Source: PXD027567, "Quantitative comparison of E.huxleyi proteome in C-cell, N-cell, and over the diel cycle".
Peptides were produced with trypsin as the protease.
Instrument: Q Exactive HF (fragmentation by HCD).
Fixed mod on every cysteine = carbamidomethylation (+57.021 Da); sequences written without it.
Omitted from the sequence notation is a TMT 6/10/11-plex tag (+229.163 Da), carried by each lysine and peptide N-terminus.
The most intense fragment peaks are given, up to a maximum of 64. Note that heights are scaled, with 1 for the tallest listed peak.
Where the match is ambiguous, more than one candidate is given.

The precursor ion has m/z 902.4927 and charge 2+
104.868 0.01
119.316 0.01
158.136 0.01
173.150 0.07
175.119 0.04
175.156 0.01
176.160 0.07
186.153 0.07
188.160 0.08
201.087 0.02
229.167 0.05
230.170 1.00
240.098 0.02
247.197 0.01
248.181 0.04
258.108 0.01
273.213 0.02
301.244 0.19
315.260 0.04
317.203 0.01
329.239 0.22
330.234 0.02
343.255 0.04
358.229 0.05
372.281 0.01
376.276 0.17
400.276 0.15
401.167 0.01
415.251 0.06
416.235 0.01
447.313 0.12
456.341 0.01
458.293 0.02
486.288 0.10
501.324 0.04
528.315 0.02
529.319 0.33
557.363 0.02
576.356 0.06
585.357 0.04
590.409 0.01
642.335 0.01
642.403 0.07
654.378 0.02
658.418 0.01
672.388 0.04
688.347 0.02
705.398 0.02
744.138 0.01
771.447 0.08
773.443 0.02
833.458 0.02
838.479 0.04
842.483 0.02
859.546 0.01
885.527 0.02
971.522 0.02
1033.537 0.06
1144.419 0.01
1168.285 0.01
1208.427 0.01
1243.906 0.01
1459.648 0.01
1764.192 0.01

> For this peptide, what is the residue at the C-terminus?
That is lysine (K).

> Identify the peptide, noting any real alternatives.
1. VAEIEAEQEEAK (0.99)

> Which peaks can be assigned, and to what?
376.276 [y1], 447.313 [y2], 576.356 [y3], 705.398 [y4], 833.458 [y5], 1033.537 [y7], 329.239 [b1], 400.276 [b2], 529.319 [b3], 642.403 [b4], 771.447 [b5], 842.483 [b6], 971.522 [b7], 301.244 [a1], 372.281 [a2], 501.324 [a3], 201.087 [internal-AE], 240.098 [internal-EQ-H2O], 258.108 [internal-EQ], 230.170 [cleaved tag]

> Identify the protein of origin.
SAM domain-containing protein (EMIHUDRAFT_363772, R1FK89), residues 81 to 92.